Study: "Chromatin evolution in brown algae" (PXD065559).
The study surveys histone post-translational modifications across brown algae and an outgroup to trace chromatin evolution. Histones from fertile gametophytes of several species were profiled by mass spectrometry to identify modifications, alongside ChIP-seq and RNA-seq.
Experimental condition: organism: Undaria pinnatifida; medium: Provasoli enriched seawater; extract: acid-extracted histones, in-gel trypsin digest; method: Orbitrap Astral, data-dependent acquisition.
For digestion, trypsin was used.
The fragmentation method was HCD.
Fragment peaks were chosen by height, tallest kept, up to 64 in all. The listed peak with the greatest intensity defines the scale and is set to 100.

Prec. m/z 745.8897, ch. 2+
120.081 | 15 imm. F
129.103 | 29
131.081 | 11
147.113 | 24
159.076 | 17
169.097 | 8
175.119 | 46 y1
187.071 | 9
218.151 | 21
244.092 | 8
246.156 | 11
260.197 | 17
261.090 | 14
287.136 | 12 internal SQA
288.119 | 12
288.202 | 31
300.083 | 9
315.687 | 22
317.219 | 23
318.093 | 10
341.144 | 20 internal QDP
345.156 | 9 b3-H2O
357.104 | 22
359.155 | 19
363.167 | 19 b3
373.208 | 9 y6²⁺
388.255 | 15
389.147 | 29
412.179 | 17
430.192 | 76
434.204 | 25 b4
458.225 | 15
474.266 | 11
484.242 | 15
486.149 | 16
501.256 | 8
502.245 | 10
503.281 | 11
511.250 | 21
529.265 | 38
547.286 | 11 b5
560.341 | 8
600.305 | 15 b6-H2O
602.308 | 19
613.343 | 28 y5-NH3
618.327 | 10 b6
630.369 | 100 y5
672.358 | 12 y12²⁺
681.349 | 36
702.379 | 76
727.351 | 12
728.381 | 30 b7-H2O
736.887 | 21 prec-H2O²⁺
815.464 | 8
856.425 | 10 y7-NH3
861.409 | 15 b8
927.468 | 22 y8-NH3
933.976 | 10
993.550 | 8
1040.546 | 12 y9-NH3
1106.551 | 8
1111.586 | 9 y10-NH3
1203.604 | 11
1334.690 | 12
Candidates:
1. FSQALAQDPTTRR - very strong
Modified residues: none
Molecular formula: C63H103N21O21
Precursor error: +0.7 ppm
Intensity explained: 36%
Backbone bonds with an ion: 8 of 12
Observed mass: 1489.765 Da
Order not fixed by the main ion series: S2-Q3, P9-R12